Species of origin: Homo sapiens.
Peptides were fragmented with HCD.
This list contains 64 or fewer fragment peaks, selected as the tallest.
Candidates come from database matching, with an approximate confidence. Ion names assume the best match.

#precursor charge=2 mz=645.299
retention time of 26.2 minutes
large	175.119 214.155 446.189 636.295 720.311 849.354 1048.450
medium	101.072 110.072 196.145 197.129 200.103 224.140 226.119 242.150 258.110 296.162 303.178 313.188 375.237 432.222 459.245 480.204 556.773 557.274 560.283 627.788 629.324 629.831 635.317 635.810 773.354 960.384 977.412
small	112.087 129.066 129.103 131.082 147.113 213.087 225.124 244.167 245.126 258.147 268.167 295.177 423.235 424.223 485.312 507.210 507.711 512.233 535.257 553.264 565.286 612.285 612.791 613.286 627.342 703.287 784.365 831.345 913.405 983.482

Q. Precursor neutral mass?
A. Take the m/z, subtract 1.00728, multiply what remains by 2, and you get 1288.583 Da.

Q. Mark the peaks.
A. 175.119 (y1); 303.178 (y2); 432.222 (y3); 560.283 (y4); 720.311 (y5); 849.354 (y6); 977.412 (y7); 1048.450 (y8); 242.150 (b2); 313.188 (b3); 703.287 (y5-NH3); 831.345 (y6-H2O); 960.384 (y7-NH3); 480.204 (y7-H2O++); 224.140 (b2-H2O); 225.124 (b2-NH3); 295.177 (b3-H2O); 296.162 (b3-NH3); 423.235 (b4-H2O); 424.223 (b4-NH3); 553.264 (b5-NH3); 101.072 (a1); 214.155 (a2); 636.295 (prec-H2O++); 200.103 (internal-AQ); 258.110 (internal-QE); 112.087 (immonium R-NH3)

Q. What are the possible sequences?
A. QLAQEC[Carbamidomethyl]QEQR
Assignment confidence: 99%
Other candidates: none close

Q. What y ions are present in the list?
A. y1, y2, y3, y4, y5, y6, y7 and y8.